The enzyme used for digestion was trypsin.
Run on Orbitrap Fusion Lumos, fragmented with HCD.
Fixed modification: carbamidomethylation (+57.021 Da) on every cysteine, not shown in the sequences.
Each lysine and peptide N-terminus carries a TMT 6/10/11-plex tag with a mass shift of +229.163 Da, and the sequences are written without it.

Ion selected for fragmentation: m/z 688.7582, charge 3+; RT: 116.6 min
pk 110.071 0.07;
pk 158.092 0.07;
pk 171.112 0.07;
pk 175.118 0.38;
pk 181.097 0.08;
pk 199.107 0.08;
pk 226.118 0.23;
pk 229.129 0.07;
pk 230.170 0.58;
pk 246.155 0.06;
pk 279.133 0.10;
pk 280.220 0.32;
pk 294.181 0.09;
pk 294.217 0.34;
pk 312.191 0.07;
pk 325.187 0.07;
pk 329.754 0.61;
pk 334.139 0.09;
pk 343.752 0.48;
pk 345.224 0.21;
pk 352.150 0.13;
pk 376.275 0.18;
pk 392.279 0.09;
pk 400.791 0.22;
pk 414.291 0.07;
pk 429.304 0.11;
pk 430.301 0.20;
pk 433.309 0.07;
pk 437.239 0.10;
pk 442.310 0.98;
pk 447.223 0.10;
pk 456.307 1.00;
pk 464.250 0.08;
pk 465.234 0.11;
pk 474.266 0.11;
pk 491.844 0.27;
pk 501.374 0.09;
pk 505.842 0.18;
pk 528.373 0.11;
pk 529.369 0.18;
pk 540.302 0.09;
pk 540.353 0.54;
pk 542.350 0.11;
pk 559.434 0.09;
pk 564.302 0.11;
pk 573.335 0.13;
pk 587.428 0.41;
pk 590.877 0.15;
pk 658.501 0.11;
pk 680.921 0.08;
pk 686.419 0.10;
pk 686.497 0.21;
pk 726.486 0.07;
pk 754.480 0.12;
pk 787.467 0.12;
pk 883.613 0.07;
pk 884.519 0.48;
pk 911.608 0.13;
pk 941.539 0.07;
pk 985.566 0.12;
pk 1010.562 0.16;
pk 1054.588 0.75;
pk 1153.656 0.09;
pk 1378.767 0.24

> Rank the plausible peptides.
KVPQVS(-h2o)TPTLVEVAR (fairly high, 90%)

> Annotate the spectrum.
175.118: y1
246.155: y2
345.224: y3
474.266: y4
573.335: y5
686.419: y6
787.467: y7
884.519: y8
985.566: y9
1054.588: y10
1153.656: y11
1378.767: y13
587.428: b1
294.217: b1++
686.497: b2
343.752: b2++
392.279: b3++
911.608: b4
456.307: b4++
505.842: b5++
540.353: b6++
590.877: b7++
158.092: y1-NH3
229.129: y2-NH3
680.921: b9-H2O++
559.434: a1
658.501: a2
883.613: a4
171.112: internal VA
181.097: internal TP-H2O
199.107: internal TP
226.118: internal PQ
294.181: internal PTL-H2O
312.191: internal PTL
325.187: internal VPQ
540.302: internal PTLVE
230.170: tag ion

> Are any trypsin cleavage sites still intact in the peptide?
1 skipped, after K1.